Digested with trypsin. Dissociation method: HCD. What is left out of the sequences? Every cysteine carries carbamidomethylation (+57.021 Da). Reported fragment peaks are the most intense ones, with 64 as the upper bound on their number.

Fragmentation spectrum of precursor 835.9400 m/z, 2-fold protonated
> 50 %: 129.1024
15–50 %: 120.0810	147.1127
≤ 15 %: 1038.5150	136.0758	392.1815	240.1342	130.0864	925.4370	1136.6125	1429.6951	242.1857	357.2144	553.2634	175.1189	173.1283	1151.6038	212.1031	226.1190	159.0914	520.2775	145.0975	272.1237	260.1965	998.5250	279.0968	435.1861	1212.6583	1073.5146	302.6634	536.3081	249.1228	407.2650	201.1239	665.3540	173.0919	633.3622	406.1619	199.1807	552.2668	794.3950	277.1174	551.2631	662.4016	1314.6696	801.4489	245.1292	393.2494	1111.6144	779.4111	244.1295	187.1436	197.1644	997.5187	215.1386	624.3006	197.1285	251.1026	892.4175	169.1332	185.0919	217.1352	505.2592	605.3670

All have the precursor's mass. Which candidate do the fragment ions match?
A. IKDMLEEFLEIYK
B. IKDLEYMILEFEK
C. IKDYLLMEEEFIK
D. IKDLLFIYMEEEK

Candidate C: IKDYLLMEEEFIK. The counts of b and y ions that match are 6 for A, 8 for B, 15 for C and 6 for D.

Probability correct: 99%
Peak annotations: 120.08 (immonium F), 129.10 (y_1-H2O), 130.09 (y_1-NH3), 136.08 (immonium Y), 147.11 (y_1), 242.19 (b_2), 260.20 (y_2), 357.21 (b_3), 392.18 (int. DYL), 406.16 (int. EEF), 407.27 (y_3), 520.28 (b_4), 536.31 (y_4), 605.37 (a_5), 624.30 (b_10-NH3^2), 633.36 (b_5), 665.35 (y_5), 794.40 (y_6), 925.44 (y_7), 1038.52 (y_8), 1151.60 (y_9), 1314.67 (y_10), 1429.70 (y_11)